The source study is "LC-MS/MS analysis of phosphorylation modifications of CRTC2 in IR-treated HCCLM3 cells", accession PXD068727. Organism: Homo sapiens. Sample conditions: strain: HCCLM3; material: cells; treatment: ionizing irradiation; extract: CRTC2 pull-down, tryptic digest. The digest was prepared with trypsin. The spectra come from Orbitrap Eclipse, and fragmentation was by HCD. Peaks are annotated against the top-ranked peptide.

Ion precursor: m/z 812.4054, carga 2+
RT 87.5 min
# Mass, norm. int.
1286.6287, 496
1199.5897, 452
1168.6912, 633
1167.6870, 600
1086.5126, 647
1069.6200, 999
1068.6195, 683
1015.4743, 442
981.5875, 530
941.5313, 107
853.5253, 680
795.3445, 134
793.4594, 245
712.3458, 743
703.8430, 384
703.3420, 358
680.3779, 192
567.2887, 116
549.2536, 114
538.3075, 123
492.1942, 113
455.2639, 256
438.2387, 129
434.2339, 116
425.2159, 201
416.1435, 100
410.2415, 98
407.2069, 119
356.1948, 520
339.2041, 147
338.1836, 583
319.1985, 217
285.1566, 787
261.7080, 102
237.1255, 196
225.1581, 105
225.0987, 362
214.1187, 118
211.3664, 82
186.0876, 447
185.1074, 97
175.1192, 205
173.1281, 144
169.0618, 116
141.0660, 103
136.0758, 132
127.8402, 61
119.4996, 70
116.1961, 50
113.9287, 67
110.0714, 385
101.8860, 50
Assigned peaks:
m/z 110.0714: Imm-H
m/z 136.0758: Imm-Y
m/z 173.1281: a2
m/z 175.1192: y1
m/z 338.1836: b3
m/z 407.2069: b4-H2O
m/z 425.2159: b4
m/z 567.2887: y4
m/z 680.3779: y5
m/z 703.3420: y11-H2O++
m/z 703.8430: y11-H2O++ 13C
m/z 712.3458: y11++
m/z 793.4594: y6
m/z 1015.4743: y7
m/z 1086.5126: y8
m/z 1199.5897: y9
m/z 1286.6287: b11
Match: TVHSLAC[Cysteinyl]LLTQYR, 90%
Molecular formula: C69H114N20O21S2 | Intensity explained: 39% | Cleavages seen: 10 of 12 | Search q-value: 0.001 | Precursor neutral mass: 1622.796 Da | Order not fixed by the main ion series: T1-V2, T10-Q11